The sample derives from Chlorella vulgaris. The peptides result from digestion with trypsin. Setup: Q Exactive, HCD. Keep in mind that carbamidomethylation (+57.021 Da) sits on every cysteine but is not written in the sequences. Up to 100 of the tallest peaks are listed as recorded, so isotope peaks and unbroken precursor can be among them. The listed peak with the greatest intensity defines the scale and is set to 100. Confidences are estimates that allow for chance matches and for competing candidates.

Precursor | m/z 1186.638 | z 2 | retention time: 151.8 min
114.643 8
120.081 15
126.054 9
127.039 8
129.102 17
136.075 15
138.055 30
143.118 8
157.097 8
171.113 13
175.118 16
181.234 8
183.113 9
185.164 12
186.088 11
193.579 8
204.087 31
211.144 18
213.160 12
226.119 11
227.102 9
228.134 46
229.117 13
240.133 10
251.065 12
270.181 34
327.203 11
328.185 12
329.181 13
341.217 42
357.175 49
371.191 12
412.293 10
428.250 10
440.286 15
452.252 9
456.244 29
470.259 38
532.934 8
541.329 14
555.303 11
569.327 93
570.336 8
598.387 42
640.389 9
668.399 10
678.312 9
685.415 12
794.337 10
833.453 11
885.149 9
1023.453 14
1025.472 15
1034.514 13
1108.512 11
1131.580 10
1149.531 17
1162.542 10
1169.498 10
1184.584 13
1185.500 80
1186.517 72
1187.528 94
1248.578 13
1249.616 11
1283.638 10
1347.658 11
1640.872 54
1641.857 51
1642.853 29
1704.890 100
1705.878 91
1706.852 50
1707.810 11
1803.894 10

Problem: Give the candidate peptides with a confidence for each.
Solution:
1. LVGAVEVPLFVVDSDM[Oxidation]SPAGLLK, 0.99

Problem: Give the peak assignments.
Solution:
y16 1704.89
b6 569.33
y16-64 1640.87
int(GAVE) 357.18
int(VGA) 228.13
b4 341.22
y6 598.39
b3 270.18
y1-18 129.10
y11 1149.53
F immonium 120.08
b5 440.29
a6 541.33
y10 1034.51
int(VEV) 328.19
a2 185.16
y7 685.42
b2 213.16
y13 1347.66
int(VGAV) 327.20
int(PAG) 226.12
b7 668.40
y4-18 412.29

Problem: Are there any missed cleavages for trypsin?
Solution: It has none.

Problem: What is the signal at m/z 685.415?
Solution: m/z 685.415: y7, the last 7 residues (SPAGLLK), charge 1+.